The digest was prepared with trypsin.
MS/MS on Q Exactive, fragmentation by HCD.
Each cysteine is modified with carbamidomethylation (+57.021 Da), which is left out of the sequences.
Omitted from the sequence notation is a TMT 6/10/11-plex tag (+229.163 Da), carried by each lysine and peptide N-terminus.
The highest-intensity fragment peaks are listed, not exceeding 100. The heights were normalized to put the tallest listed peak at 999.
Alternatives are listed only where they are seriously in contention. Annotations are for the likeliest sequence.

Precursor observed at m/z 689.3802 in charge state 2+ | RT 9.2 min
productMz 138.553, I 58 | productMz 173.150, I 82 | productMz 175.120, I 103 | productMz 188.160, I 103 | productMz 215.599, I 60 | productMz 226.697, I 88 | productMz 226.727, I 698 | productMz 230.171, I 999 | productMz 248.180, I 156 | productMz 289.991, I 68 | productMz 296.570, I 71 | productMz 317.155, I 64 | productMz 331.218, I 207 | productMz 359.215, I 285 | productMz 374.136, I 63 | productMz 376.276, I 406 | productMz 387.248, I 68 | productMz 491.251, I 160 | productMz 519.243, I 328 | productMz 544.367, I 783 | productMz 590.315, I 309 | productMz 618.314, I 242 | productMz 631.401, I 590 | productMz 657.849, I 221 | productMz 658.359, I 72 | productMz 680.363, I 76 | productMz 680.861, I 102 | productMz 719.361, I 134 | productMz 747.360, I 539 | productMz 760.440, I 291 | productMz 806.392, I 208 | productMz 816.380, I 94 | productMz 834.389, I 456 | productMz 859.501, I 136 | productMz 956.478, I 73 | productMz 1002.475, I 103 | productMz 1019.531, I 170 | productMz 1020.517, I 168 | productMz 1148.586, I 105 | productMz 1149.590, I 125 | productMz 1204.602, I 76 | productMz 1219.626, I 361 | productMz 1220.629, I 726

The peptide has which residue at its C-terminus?
Lysine (K)

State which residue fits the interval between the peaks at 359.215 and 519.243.
They sit 160.028 apart, and that matches cysteine (C) with carbamidomethylation (residue mass 160.031).

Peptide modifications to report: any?
No modification to report.

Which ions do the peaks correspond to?
y1 +K at 376.28, y3 +PA at 544.37, y4 +S at 631.40, y5 +E at 760.44, y6 +V at 859.50, y7 +C at 1019.53, b1 +E at 359.22, b2 +C at 519.24, b3 +V at 618.31, b4 +E at 747.36, b5 +S at 834.39, b7 +PA at 1002.48, b5-H2O at 816.38, a1 at 331.22, a2 at 491.25, a3 at 590.32, a4 at 719.36, a5 at 806.39, precursor-H2O++ at 680.36, precursor-NH3++ at 680.86, cleaved tag at 230.17

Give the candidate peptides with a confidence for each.
ECVESPAK
Match confidence: 99%

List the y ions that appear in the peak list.
y1, y3, y4, y5, y6 and y7.

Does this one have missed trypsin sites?
The peptide contains none.

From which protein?
Triphosphate tunnel metalloenzyme 3 (TTM3, Q9SIY3), residues 102 to 109.

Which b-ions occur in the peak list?
b1, b2, b3, b4, b5 and b7.